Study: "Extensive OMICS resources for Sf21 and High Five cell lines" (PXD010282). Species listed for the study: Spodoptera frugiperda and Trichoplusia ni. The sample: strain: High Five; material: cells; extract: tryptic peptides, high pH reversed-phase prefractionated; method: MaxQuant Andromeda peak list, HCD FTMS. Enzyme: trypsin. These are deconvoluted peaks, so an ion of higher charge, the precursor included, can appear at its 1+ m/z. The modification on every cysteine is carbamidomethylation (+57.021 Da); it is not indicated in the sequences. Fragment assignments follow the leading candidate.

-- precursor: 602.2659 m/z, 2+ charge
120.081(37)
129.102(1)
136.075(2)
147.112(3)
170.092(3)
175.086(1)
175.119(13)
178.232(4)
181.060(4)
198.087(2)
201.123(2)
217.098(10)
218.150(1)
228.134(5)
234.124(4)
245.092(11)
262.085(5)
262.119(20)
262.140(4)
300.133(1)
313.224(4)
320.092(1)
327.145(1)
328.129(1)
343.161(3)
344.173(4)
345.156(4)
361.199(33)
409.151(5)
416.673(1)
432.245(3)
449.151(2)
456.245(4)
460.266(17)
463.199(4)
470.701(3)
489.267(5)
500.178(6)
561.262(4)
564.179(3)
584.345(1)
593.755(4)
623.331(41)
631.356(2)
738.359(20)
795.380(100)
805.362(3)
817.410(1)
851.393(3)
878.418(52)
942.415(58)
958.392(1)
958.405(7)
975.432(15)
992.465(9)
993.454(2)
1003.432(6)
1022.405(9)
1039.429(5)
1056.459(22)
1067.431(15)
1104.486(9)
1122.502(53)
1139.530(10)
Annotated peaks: {"y_6": 795.380, "y_7": 942.415, "y_7-CH4SO": 878.418, "y_4": 623.331, "immonium F": 120.081, "y_2": 361.199, "y_8": 1056.459, "y_5": 738.359, "b_2": 262.119, "y_3": 460.266, "y_1": 175.119, "b_2-NH3": 245.092, "y_8-CH4SO": 992.465, "internal-NM(+15.99)": 262.085, "b_3": 409.151, "y_8-NH3": 1039.429, "y_7-NH3++": 463.199, "precursor-NH3++": 593.755, "a_2": 234.124, "y_2-NH3": 344.173, "b_3-CH4SO": 345.156, "b_5-NH3": 564.179, "immonium Y": 136.075, "b_4-NH3": 449.151, "internal-M(+15.99)GD": 320.092}
Best hit: FNM(+15.99)GDYVWR (prob. 0.99)
Modifications: oxidation on M3; Matched intensity: 69%; Backbone bonds with an ion: 8 of 8; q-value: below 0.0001; Protein's organism: Trichoplusia ni; Precursor neutral mass: 1202.517 Da; Order not fixed by the main ion series: none